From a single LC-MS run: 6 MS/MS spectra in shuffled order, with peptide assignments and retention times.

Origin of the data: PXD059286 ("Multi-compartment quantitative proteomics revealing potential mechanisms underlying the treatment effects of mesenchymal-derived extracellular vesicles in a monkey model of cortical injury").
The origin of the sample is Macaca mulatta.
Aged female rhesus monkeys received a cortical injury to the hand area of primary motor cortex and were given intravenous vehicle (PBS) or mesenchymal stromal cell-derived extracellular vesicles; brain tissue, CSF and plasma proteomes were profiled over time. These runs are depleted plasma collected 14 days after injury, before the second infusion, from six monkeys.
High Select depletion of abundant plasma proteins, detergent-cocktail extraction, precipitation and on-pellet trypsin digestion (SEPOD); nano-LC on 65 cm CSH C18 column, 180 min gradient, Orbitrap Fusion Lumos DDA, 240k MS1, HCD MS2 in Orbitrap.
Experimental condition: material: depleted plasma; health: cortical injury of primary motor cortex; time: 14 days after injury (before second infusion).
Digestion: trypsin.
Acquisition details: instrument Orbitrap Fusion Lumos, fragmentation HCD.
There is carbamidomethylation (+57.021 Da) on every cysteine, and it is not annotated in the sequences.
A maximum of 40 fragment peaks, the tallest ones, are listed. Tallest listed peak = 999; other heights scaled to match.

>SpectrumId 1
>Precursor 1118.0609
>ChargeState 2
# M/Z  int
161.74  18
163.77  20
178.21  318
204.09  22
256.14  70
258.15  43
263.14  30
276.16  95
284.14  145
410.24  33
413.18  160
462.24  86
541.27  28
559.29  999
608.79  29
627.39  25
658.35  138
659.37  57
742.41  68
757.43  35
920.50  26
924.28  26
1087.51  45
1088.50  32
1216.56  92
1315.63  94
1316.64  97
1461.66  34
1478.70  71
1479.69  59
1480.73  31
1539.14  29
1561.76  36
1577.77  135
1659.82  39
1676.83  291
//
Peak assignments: y2 276.16, y3 462.24, y4 559.29, y5 658.35, y6 757.43, y7 920.50, b6 627.39, b7 742.41, b10 1087.51, b11 1216.56, b11^2 608.79, b12 1315.63, b13 1478.70, b14 1577.77, b15 1676.83, y2-18 258.15, y4-18 541.27, y11-17 1316.64, b4-17 410.24, b13-17 1461.66, b15-17 1659.82, internal PW-28 256.14, internal VY 263.14, internal PW 284.14, internal PWE 413.18
Hits: {"KLGQSLDCNAEVYVVPWEK": 0.99}
Recorded at 96.1 min

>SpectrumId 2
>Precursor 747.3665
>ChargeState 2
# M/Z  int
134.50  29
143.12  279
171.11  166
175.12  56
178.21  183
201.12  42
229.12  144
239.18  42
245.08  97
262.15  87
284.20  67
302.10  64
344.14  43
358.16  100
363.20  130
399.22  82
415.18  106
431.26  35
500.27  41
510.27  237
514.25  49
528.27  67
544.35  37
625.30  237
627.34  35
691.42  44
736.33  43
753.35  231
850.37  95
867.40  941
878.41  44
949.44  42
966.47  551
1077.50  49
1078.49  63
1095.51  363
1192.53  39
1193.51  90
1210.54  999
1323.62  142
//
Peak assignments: y1 175.12, y2 262.15, y3 363.20, y4 510.27, y5 625.30, y6 753.35, y7 867.40, y8 966.47, y9 1095.51, y10 1210.54, y11 1323.62, b2 171.11, b3 284.20, b4 399.22, b5 528.27, b6 627.34, y6-17 736.33, y7-17 850.37, y8-17 949.44, y9-18 1077.50, y10-18 1192.53, y10-17 1193.51, a2 143.12, a5 500.27, internal ID-28 201.12, internal ID 229.12, internal DE 245.08, internal DEV 344.14, internal IDE 358.16, y9-18 isotope 1078.49
Hits: {"GLIDEVNQDFTSR": 0.99}
Recorded at 91.6 min

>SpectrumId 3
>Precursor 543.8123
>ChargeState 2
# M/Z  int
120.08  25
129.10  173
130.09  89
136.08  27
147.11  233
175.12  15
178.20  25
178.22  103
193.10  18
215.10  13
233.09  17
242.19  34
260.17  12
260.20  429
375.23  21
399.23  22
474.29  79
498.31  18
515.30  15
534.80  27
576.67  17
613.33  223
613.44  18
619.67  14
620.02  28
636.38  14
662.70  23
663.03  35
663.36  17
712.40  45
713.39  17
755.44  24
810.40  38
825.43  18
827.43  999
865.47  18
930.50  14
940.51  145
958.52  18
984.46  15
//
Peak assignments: y1 147.11, y2 260.20, y3 375.23, y4 474.29, b3 399.23, b4 498.31, b5 613.33, b6 712.40, b7 827.43, b8 940.51, y1-18 129.10, y1-17 130.09, y2-18 242.19, b7-17 810.40, parent-18^2 534.80, internal VD 215.10
Hits: {"RLEVDVDIK": 0.99}
Recorded at 55.8 min

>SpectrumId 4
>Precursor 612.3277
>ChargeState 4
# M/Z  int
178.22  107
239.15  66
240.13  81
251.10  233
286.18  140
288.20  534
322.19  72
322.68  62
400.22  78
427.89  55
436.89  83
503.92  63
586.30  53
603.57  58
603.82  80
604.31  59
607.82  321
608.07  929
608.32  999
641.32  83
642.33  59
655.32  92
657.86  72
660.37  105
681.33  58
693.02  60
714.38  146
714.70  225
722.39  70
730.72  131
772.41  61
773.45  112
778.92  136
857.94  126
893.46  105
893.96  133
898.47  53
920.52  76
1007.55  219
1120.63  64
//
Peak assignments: y2 288.20, y5 660.37, y6 773.45, y7 920.52, y8 1007.55, y9 1120.63, y11^2 657.86, y12^2 722.39, y15^2 857.94, y16^2 893.46, y19^3 693.02, y20^3 730.72, b17^2 893.96, b2-18 239.15, b2-17 240.13, b6-18^2 322.19, b6-17^2 322.68, b8-17 772.41, b12-18^2 586.30, b13-17^2 655.32, parent-18^4 607.82, parent-17^4 608.07, parent-17^4 isotope 608.32
Hits: {"QKLGPHAGDVEGHLSFLEKDLR": 0.99}
Recorded at 68.6 min

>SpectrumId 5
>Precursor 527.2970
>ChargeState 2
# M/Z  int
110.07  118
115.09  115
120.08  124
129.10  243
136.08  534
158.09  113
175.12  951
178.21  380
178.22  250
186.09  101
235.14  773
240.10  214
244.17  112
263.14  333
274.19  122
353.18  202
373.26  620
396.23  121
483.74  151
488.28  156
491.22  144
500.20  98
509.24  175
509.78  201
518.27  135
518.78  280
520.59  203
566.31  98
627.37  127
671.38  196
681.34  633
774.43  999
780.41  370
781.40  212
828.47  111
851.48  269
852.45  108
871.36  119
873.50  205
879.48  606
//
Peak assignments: y1 175.12, y2 274.19, y3 373.26, y4 488.28, y6^2 396.23, b2 263.14, b4 566.31, b5 681.34, b6 780.41, b7 879.48, y1-17 158.09, y6-17 774.43, y7-17 873.50, a2 235.14, a7 851.48, parent-17^2 518.78, internal VFRD 518.27, immonium F 120.08, immonium Y 136.08
Hits: {"YVFRDVVR": 0.99}
Recorded at 44.6 min

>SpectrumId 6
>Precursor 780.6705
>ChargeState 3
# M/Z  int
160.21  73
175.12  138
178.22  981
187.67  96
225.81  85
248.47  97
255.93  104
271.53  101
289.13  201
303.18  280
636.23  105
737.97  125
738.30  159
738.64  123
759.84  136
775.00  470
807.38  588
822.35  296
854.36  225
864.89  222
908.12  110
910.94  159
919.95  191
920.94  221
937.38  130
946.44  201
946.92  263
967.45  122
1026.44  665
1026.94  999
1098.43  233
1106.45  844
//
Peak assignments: y1 175.12, y2 303.18, y6 822.35, y7 937.38, y13^2 807.38, y14^2 864.89, y16^2 1026.44, y17^2 1106.45, y17^3 737.97, b2 289.13, b12^2 759.84, parent-17^3 775.00, y16^2 isotope 1026.94
Hits: {"KCCYDGVRINHDETCEQR": 0.99}
Recorded at 26.3 min